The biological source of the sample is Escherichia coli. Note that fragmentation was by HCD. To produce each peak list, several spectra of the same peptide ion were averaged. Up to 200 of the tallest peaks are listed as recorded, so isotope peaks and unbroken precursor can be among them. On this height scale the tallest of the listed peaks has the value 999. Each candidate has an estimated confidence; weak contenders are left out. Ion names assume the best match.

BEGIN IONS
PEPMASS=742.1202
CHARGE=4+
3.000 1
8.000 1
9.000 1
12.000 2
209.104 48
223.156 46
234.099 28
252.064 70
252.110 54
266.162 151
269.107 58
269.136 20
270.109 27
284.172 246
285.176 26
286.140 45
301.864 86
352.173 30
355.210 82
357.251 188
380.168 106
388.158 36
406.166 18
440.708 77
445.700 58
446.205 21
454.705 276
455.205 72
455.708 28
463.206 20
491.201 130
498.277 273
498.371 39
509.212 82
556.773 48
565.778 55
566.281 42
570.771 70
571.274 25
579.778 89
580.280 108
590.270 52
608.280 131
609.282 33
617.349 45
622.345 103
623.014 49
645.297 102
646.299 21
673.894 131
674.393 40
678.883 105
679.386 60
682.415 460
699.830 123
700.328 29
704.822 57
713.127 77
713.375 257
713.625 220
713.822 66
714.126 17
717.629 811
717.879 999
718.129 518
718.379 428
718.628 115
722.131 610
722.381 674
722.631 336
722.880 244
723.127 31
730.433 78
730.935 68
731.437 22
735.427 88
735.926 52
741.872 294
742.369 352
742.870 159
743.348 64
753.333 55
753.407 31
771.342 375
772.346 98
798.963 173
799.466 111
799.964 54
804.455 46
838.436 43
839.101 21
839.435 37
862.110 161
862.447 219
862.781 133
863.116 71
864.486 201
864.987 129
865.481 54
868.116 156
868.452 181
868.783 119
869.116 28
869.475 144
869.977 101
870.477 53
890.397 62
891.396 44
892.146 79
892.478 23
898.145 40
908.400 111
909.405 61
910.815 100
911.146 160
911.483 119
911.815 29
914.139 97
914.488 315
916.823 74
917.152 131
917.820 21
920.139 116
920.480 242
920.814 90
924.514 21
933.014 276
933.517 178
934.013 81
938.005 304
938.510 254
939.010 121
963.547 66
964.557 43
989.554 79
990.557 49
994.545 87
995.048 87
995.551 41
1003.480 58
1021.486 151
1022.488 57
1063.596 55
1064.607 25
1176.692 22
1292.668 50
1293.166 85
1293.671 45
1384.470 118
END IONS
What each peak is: 284.172 [y2 +HK], 355.210 [y3 +A], 753.407 [y7], 963.547 [y9 +PL], 617.349 [y12++ +GGR], 673.894 [y13++ +L], 730.433 [y14++ +L], 252.110 [b3 +HGG], 380.168 [b4 +Q], 509.212 [b5 +E], 608.280 [b6 +V], 771.342 [b7 +Y], 908.400 [b8 +H], 454.705 [b8++], 1021.486 [b9 +I], 579.778 [b10++ +H], 645.297 [b11++ +M], 266.162 [y2-H2O], 234.099 [b3-H2O], 491.201 [b5-H2O], 590.270 [b6-H2O], 753.333 [b7-H2O], 890.397 [b8-H2O], 445.700 [b8-H2O++], 1003.480 [b9-H2O], 570.771 [b10-H2O++], 352.173 [a4], 580.280 [a6], 743.348 [a7], 717.629 [p-H3PO4++++], 285.176 [y2 M+1], 446.205 [b8-H2O++ M+1], 455.205 [b8++ M+1], 455.708 [b8++ M+2], 571.274 [b10-H2O++ M+1], 609.282 [b6 M+1], 674.393 [y13++ M+1], 717.879 [p-H3PO4++++ M+1], 718.129 [p-H3PO4++++ M+2], 718.379 [p-H3PO4++++ M+3], 730.935 [y14++ M+1], 731.437 [y14++ M+2], 772.346 [b7 M+1], 891.396 [b8-H2O M+1], 909.405 [b8 M+1], 964.557 [y9 M+1], 1022.488 [b9 M+1]
Top hit: HGGQEVYHIHMH[Phospho]LLGGRPLGPMLAHK - 0.99
Monoisotopic mass: 2964.4517 Da
Matched intensity: 36%
Bond coverage: 16 of 25
Species: Escherichia coli
Residues the ladder does not order: H1-G3, G15-R17, P18-L19, G20-L23, H25-K26